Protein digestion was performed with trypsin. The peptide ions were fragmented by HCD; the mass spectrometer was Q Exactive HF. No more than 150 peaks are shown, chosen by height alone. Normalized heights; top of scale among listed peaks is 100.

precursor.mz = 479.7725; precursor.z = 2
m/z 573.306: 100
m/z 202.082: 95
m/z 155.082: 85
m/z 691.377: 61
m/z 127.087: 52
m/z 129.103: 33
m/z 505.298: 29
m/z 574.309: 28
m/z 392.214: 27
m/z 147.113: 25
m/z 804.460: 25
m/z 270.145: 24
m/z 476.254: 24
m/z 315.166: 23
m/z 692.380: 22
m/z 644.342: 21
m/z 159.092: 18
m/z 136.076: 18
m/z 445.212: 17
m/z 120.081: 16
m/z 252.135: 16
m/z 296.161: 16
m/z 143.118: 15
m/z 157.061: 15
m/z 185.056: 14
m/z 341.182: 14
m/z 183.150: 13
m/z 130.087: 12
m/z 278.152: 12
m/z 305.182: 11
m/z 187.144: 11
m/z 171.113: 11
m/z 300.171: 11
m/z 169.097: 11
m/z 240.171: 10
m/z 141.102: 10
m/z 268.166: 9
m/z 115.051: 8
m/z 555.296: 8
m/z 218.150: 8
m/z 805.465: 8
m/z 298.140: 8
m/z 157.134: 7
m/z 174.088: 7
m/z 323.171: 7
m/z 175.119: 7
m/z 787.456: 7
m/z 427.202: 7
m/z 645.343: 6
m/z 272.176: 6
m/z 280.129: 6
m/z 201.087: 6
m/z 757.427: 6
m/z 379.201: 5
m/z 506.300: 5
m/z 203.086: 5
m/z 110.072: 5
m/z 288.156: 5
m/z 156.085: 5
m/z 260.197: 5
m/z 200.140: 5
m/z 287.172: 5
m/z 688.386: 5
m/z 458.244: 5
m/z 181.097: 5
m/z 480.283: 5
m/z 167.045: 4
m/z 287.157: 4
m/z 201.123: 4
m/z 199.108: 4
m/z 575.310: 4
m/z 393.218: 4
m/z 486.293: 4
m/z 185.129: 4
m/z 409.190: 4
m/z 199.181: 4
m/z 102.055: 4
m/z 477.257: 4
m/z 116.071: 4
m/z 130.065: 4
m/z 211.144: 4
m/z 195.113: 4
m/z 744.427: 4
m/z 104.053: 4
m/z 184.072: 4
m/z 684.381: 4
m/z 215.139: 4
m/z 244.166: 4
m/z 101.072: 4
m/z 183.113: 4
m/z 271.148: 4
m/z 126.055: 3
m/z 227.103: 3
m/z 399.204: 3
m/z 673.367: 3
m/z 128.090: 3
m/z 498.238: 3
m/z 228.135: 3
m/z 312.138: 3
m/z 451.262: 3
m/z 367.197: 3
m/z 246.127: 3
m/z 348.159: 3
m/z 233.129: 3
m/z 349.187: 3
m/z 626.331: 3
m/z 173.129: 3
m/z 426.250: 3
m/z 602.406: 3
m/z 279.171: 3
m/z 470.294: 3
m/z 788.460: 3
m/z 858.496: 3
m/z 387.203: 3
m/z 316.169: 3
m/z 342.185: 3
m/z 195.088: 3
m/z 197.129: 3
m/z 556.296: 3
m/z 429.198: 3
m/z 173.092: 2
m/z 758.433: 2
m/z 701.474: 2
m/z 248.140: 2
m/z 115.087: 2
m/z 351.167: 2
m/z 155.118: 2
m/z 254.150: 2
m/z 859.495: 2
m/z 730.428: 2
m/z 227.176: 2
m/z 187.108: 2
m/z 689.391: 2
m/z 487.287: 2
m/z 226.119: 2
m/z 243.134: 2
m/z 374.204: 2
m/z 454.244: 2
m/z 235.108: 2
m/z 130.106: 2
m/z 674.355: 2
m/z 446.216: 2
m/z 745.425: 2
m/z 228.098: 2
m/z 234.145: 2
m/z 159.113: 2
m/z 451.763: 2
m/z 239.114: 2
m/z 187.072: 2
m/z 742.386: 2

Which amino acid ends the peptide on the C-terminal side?
Lysine, K.

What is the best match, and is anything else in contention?
GPIWLSSAK
Assignment confidence: 99%

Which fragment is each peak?
127.09 -> a2 | 128.09 -> a2 isotope | 129.10 -> y1-18 | 130.09 -> y1-17 | 130.11 -> y1-18 isotope | 147.11 -> y1 | 155.08 -> b2 | 156.09 -> b2 isotope | 159.09 -> imm(W) | 200.14 -> y2-18 | 201.12 -> y2-17 | 218.15 -> y2 | 240.17 -> a3 | 268.17 -> b3 | 287.17 -> y3-18 | 288.16 -> y3-17 | 305.18 -> y3 | 374.20 -> y4-18 | 387.20 -> WLS internal | 392.21 -> y4 | 393.22 -> y4 isotope | 426.25 -> a4 | 451.26 -> y8^2+ | 451.76 -> y8^2+ isotope | 454.24 -> b4 | 487.29 -> y5-18 | 505.30 -> y5 | 506.30 -> y5 isotope | 673.37 -> y6-18 | 674.36 -> y6-17 | 691.38 -> y6 | 692.38 -> y6 isotope | 804.46 -> y7 | 805.47 -> y7 isotope

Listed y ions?
y1, y2, y3, y4, y5, y6, y7 and y8.

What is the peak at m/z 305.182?
That's y3 at m/z 305.182, in other words the last 3 residues (SAK), charge 1+.

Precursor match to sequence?
Expected m/z 479.7715; deviation +2.2 ppm.